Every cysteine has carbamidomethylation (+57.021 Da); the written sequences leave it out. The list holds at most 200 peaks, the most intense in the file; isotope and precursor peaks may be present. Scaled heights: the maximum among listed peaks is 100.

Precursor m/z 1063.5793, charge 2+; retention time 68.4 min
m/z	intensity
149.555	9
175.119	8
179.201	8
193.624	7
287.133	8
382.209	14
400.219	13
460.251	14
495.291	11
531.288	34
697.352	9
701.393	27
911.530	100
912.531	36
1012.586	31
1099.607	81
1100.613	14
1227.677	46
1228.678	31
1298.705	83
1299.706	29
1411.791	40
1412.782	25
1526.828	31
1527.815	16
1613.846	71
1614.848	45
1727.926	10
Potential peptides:
1) AAGSLLSDLAQSTPLGLAGVER | 99%
Formula: C91H156N26O32; Theoretical neutral mass: 2125.1379 Da; Precursor mass error: +2.9 ppm; Explained intensity: 91%; Bonds covered: 14 of 21; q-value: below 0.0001
Matched peaks: y1 = 175.119 | b4 = 287.133 | b5-H2O = 382.209 | b5 = 400.219 | y4 = 460.251 | b6-H2O = 495.291 | y5 = 531.288 | b8-H2O = 697.352 | y7 = 701.393 | y9 = 911.530 | y9 iso1 = 912.531 | y10 = 1012.586 | y11 = 1099.607 | y11 iso1 = 1100.613 | y12 = 1227.677 | y12 iso1 = 1228.678 | y13 = 1298.705 | y13 iso1 = 1299.706 | y14 = 1411.791 | y15 = 1526.828 | y16 = 1613.846 | y16 iso1 = 1614.848

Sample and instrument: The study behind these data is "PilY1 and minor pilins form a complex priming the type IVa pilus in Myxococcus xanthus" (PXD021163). The sample was sourced from Myxococcus xanthus DK 1622. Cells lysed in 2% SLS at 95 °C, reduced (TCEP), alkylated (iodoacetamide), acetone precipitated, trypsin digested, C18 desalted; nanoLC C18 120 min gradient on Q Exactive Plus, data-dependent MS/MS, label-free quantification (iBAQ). Recorded for this sample: strain: DK1622 derivative. Digest: trypsin.